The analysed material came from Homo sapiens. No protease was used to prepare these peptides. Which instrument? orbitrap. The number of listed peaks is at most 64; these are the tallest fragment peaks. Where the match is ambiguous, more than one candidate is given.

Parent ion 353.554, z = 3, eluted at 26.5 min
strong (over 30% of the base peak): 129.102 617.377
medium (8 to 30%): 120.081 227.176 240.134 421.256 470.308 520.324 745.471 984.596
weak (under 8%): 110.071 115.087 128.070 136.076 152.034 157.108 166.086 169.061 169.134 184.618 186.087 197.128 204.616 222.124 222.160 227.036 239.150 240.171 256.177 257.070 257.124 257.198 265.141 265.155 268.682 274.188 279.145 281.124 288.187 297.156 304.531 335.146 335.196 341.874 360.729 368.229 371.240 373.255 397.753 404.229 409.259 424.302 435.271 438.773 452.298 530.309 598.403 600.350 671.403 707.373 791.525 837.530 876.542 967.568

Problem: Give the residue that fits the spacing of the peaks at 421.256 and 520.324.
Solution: Taking the difference yields 99.068, in agreement with valine (V), residue mass 99.068.

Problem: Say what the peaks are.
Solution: 166.09 (y1), 265.16 (y2), 421.26 (y3), 520.32 (y4), 617.38 (y5), 745.47 (y6), 186.09 (b2), 397.75 (b7^2), 404.23 (y3-NH3), 600.35 (y5-NH3), 984.60 (y8-NH3), 169.06 (b2-NH3), 297.16 (b3-NH3), 876.54 (b8-NH3), 438.77 (b8-NH3^2), 169.13 (internal PV-CO), 197.13 (internal PV), 256.18 (internal VR), 257.20 (internal KK), 452.30 (internal PVRV), 120.08 (Imm-F)

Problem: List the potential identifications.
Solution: GQKKPVRVF, 0.99

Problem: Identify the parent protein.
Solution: SWI/SNF-related matrix-associated actin-dependent regulator of chromatin subfamily A member 1 (SMARCA1, P28370), residues 600 to 608.

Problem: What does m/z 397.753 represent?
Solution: At m/z 397.753 the ion is b7^2, which denotes the first 7 residues (GQKKPVR), charge 2+.

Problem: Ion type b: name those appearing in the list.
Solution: b2 and b7.